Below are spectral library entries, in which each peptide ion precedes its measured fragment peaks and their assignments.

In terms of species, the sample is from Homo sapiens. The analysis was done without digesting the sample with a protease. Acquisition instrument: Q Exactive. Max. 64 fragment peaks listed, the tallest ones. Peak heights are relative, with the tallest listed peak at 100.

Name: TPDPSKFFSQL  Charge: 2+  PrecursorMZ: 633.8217
120.077 20
129.102 7
132.102 10 y1
171.113 22 a2
185.092 9 int. PS
199.108 19 b2
213.087 34 int. PD
216.098 13 int. SQ
242.150 13 y2-18
243.134 10 y2-17
260.161 6 y2
267.150 4
296.123 7 b3-18
313.187 9 int. PSK
314.135 38 b3
330.167 9 y3-17
347.193 4 y3
442.247 6
460.254 6 int. PSKF
495.239 3 b9-18^2
503.752 5
559.271 4 b10-18^2
559.761 5 b10-17^2
568.278 4 b10^2
607.324 10 int. PSKFF
616.311 4
626.314 7 b6
641.326 3 y5
694.357 9 int. PSKFFS
722.355 6
737.348 8
755.369 11 b7-18
769.427 4 y6
773.388 6 b7
804.397 5
809.378 4
822.416 13
823.407 4
839.416 4
840.431 4
856.456 7 y7
884.420 6
892.458 9 a8
902.418 3
920.450 23 b8
936.490 21 y8-17
937.471 11
953.511 100 y8
979.484 7 a9
989.476 7 b9-18
1007.480 10 b9
1008.498 4
1024.510 19
1034.496 3
1051.519 10 y9-17
1068.536 25 y9
1072.507 4
1090.527 7
1100.507 9
1135.535 14 b10
1148.548 8
1165.573 27
1249.615 15
1266.638 23 precursor
Match confidence: 99%

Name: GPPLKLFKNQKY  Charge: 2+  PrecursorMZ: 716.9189
127.082 16
129.102 7
155.081 21 b2
183.149 1
234.124 3 b3-18
239.151 1
240.135 2
243.110 2 int. NQ
252.134 15 b3
310.176 9 y2
337.222 9 a4
339.238 2 int. PLK
365.217 9 b4
371.206 1 int. KNQ
421.211 1 y3-17
436.293 2 int. PPLK
490.321 1
493.313 2 b5
499.301 3 int. KNQK
506.820 2
552.279 4 y4
562.836 2
588.383 2 b6-18
597.878 2
606.399 8 b6
631.358 3
639.882 2 y10^2
646.368 4
680.371 5 y5
688.409 2 y11^2
707.916 2 precursor-18^2
727.482 2 int. PLKLFK
742.427 2
753.468 6 b7
759.450 8
827.442 12 y6
841.529 1
881.563 3 b8
887.551 7
923.492 2 y7-17
940.525 19 y7
952.550 3
953.017 1
953.580 1
969.589 4
977.577 3
995.617 2
996.590 1
1000.628 2
1052.594 2
1068.620 19 y8
1080.649 4
1097.680 16
1106.635 2 b10-17
1123.657 11 b10
1181.704 11 y9
1234.731 8 b11-17
1251.757 36 b11
1261.746 3
1262.740 3
1269.767 6
1278.756 50 y10
1415.815 18
1432.847 100
Match confidence: 99%

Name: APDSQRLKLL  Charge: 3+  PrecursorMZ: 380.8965
129.102 2
132.102 3 y1
141.102 5 a2
169.097 1 b2
185.092 3 int. PD-28
213.086 4 int. PD
245.186 6 y2
478.286 2 y8-17^2
487.226 1 int. DSQR
584.280 1 int. PDSQR
600.311 2
613.376 5
617.332 2
642.468 1 y5
697.358 1 int. PDSQRL
708.449 2
714.388 2
726.457 6
728.403 14
744.476 2
770.521 1 y6
807.450 2
813.500 3
823.479 5
825.460 27
839.540 1 y7-18
841.488 16
857.556 17 y7
859.492 4
910.546 10
920.530 12
926.575 3
938.545 23
956.551 19
972.581 38 y8
1023.627 11
1051.628 8 y9-18
1069.634 100 y9
Match confidence: 99%